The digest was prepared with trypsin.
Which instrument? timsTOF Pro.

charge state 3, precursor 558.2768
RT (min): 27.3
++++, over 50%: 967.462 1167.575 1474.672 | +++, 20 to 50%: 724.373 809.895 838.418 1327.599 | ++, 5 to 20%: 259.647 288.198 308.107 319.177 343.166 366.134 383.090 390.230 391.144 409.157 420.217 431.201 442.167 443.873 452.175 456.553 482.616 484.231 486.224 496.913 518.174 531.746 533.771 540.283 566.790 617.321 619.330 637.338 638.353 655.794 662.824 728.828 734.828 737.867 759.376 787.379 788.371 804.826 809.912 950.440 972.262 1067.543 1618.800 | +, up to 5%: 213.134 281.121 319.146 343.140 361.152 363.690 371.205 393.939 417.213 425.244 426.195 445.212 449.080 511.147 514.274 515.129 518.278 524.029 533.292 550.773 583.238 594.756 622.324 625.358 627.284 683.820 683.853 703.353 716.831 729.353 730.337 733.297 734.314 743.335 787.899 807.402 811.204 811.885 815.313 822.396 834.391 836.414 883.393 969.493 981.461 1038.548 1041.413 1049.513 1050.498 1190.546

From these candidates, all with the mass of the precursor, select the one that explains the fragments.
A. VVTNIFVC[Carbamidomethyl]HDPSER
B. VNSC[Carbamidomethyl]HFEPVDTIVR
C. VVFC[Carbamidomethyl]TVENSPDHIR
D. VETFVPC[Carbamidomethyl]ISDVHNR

Candidate C.

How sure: 0.99
Annotation:
213.134 → y_3++
288.198 → y_2
308.107 → int(FC[Carbamidomethyl])
319.177 → y_5++
361.152 → int(C[Carbamidomethyl]TV)
391.144 → int(FC[Carbamidomethyl]T-H2O)
409.157 → int(FC[Carbamidomethyl]T)
484.231 → y_8++
533.771 → y_9++
540.283 → y_4
619.330 → y_5-H2O
637.338 → y_5
655.794 → y_11-NH3++
724.373 → y_6
728.828 → y_12-H2O++
787.379 → y_13++
838.418 → y_7
950.440 → y_8-NH3
967.462 → y_8
1049.513 → y_9-NH3
1167.575 → y_10
1327.599 → y_11
1474.672 → y_12